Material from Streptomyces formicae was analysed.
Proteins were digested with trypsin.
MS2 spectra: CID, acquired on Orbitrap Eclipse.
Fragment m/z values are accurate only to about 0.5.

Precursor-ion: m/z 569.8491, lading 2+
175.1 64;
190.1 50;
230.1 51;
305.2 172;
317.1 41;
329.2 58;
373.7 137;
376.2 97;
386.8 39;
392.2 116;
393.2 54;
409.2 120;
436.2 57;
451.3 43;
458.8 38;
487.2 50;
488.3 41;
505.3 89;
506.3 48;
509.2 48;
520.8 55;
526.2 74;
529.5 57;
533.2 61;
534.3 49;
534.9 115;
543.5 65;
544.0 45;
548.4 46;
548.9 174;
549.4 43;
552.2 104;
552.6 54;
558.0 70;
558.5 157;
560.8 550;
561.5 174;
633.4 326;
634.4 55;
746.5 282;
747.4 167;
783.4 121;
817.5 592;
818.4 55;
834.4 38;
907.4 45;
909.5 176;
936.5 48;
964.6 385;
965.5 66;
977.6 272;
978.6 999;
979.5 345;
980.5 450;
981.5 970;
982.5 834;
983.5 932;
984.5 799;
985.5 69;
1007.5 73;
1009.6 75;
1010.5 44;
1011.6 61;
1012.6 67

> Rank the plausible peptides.
#1 (+304.21)-SLQLAFR (prob. 0.99)

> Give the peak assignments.
y1 175.1; y6 747.4; b1 392.2; b2 505.3; b3 633.4; b4 746.5; b5 817.5; b6 964.6; y2-NH3 305.2; y3-NH3 376.2; b2-H2O 487.2; a6 936.5; prec-H2O^2+ 560.8; b5 M+1 818.4; b6 M+1 965.5

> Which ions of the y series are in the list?
y1 and y6.